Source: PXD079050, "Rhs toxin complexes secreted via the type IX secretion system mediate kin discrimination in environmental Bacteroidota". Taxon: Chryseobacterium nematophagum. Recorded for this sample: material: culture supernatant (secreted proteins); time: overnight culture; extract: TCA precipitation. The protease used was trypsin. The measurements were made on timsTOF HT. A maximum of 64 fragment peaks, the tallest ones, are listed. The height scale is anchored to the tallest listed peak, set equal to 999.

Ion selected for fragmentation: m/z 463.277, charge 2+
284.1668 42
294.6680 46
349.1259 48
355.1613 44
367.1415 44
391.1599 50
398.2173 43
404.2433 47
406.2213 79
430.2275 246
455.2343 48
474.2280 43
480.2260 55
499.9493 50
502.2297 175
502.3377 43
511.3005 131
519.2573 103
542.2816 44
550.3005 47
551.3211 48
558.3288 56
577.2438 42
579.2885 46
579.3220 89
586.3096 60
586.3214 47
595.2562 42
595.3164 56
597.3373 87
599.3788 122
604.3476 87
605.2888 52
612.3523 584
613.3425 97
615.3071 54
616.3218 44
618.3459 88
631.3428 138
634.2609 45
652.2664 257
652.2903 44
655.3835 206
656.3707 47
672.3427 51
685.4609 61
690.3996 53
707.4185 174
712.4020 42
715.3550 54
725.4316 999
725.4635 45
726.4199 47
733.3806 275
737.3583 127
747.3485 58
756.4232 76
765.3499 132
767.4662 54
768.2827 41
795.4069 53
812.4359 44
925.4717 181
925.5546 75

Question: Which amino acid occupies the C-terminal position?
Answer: It is lysine (K).

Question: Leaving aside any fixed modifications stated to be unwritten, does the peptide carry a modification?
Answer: Nope.

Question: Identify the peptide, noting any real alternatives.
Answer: TVITINHK (secure)

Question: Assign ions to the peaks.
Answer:
| m/z | ion |
|---|---|
| 284.1668 | y2 |
| 398.2173 | y3 |
| 511.3005 | y4 |
| 612.3523 | y5 |
| 725.4316 | y6 |
| 595.3164 | y5-NH3 |
| 707.4185 | y6-H2O |
| 404.2433 | y7-NH3²⁺ |
| 925.5546 | parent |
Another precursor seems to contribute: KFENITPKPDAK (3+), giving b4 519.2573, y5 558.3288, y6 655.3835, y7 756.4232